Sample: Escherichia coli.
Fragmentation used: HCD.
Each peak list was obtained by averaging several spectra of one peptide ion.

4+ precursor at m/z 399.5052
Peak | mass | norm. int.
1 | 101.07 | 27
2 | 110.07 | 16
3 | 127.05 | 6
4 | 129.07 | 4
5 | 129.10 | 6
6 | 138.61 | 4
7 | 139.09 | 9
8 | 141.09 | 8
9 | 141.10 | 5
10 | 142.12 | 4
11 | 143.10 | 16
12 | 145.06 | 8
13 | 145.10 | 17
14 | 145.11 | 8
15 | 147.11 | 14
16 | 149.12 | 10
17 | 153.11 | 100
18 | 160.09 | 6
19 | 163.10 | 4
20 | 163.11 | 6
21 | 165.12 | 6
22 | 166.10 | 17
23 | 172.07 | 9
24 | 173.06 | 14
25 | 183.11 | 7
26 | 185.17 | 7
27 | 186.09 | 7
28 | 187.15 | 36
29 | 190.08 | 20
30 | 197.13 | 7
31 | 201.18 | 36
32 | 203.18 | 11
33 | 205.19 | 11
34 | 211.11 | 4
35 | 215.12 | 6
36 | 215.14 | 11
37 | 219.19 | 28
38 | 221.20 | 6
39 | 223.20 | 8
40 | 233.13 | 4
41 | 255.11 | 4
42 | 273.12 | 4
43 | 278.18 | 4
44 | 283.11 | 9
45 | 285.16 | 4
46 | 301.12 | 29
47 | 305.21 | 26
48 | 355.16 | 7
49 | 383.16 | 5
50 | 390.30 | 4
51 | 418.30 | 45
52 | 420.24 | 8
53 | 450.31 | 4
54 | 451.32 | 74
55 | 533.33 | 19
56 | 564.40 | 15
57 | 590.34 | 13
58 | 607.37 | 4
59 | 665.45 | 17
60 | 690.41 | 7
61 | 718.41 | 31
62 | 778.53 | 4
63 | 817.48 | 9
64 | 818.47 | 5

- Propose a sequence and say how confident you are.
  {"(+304.21)-IN(+0.98)GQVITIK(+304.21)": "secure"}

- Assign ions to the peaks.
  imm(Q) 101.07, internal-GQV 285.16, internal-N(+0.98)GQ 301.12, intact tag 305.21, a(1)+ 390.30, b(1)+ 418.30, y(1)+ 451.32, b(2)+ 533.33, y(2)+ 564.40, b(3)+ 590.34, y(3)+ 665.45, a(4)+ 690.41, b(4)+ 718.41, y(4)+ 778.53, b(5)+ 817.48, b(5)+ iso1 818.47

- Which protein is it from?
  Large ribosomal subunit protein uL6 (rplF, P0AG55), residues 19 to 27.

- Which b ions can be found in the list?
  b1, b2, b3, b4 and b5.